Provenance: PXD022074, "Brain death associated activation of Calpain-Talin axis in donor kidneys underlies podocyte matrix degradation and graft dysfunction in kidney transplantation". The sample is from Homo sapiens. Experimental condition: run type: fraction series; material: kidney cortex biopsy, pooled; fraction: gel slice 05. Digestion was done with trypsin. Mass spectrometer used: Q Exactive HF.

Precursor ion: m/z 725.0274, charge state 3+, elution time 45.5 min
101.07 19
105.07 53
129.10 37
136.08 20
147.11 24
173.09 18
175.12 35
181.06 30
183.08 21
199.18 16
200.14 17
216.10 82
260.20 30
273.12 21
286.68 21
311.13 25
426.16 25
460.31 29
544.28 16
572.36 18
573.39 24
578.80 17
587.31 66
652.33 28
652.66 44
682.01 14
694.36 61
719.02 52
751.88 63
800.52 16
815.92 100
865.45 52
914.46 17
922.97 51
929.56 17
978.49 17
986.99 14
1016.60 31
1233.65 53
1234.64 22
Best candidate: EAQDVKDVDQNLMDRLQR
Confidence in the match: high, 99%
Backbone bonds with an ion: 10 of 17 | Protein: Laminin subunit gamma-1 (LAMC1, P11047) | Location: 1088-1105
Assignments:
* 815.92 = y13^2
* 587.31 = y9^2
* 751.88 = y12^2
* 694.36 = y11^2
* 865.45 = y14^2
* 719.02 = p-H2O^3
* 922.97 = y15^2
* 175.12 = y1
* 426.16 = b4-H2O
* 311.13 = b3-H2O
* 286.68 = y4^2
* 183.08 = b2-H2O
* 101.07 = imm(Q)
* 173.09 = a2
* 572.36 = y4
* 914.46 = y15-NH3^2
* 578.80 = y9-NH3^2
* 978.49 = y16-NH3^2
* 986.99 = y16^2
* 682.01 = y17^3